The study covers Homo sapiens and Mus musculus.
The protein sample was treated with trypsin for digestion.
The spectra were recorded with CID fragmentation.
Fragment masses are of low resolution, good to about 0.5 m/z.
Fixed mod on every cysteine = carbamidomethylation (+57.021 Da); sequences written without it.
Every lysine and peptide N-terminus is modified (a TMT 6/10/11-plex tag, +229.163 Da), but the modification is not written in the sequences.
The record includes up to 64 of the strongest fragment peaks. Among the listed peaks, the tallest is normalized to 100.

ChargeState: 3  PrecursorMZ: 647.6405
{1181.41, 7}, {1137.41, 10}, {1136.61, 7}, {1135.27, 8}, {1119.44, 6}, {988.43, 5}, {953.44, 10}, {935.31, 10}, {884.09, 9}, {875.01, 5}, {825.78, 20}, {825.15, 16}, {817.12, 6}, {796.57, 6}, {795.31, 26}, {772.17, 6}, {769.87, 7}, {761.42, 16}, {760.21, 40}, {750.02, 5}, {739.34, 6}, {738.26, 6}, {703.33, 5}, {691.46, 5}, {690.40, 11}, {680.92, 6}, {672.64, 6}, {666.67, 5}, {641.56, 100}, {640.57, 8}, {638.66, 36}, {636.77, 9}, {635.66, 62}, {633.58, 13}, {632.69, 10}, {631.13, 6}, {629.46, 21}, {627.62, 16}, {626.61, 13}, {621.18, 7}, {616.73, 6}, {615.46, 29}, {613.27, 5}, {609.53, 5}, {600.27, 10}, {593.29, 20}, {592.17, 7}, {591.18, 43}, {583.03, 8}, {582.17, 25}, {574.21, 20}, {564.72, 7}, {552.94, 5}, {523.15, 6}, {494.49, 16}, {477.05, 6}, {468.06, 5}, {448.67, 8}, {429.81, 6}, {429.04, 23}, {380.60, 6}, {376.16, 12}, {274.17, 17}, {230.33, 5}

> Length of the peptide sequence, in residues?
Number of residues: 15.

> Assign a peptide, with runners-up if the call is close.
QELCPMGTGSDFDVR
Assignment confidence: 0.99

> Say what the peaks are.
ion	m/z
y2	274.17
y8++	448.67
b7++	523.15
b8-H2O++	564.72
b8++	574.21
y11-H2O++ or b3-H2O	582.17
y11++	591.18
b9-H2O++	593.29
b3	600.27
p-H2O+++	641.56
b11++	703.33
y6	738.26
b4	760.21
y7	795.31
b13-H2O++ or b13-NH3++	825.78
b14++	884.09
y9	953.44
b6	988.43
y11	1181.41

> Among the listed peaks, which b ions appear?
b3, b4, b6, b7, b8, b11 and b14.